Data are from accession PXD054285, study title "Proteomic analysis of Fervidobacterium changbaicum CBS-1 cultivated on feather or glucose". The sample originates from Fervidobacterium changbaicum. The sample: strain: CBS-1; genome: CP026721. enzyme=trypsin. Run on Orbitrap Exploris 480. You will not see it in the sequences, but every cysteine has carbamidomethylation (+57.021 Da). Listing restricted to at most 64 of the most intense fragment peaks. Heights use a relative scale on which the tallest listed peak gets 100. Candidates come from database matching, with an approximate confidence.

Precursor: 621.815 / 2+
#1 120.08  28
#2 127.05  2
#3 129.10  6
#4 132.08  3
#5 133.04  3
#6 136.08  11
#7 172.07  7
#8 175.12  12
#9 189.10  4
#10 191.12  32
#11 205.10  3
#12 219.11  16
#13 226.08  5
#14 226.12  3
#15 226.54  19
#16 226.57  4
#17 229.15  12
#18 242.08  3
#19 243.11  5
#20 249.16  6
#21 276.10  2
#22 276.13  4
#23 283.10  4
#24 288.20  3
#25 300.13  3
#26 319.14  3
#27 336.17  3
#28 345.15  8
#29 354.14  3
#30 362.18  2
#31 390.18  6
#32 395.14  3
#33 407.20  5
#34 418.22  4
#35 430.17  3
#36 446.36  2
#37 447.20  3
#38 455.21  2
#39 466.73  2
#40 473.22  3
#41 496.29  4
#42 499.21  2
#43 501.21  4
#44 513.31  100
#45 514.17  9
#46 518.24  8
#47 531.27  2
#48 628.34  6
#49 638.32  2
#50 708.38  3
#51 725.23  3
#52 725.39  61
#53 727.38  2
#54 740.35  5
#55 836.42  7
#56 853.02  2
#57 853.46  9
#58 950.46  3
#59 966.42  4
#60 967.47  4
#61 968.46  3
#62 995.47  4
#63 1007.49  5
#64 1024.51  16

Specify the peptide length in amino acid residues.
Number of residues: 11.

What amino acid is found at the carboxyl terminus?
Arginine, symbol R.

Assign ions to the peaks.
imm(F)	120.08
GN internal	172.07
y1	175.12
a2	191.12
FG internal	205.10
b2	219.11
QP internal	226.12
NQ internal	243.11
b3	276.13
y2	288.20
GNQ internal	300.13
FGN internal	319.14
a4	362.18
b4	390.18
y7-H2O²⁺	418.22
y4-NH3	496.29
b5-NH3	501.21
y4	513.31
b5	518.24
y5	628.34
y6-NH3	708.38
y6	725.39
y7-NH3	836.42
y7	853.46
y8-NH3	950.46
y9-NH3	1007.49
y9	1024.51

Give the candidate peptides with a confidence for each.
- AFGNQPDPQLR (99%)

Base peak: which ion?
The peak at m/z 513.31 is assigned to y4, which represents the last 4 residues (PQLR), charge 1+.

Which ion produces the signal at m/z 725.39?
m/z 725.39 is identified as y6, representing the last 6 residues (PDPQLR), charge 1+.

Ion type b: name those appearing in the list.
b2, b3, b4 and b5.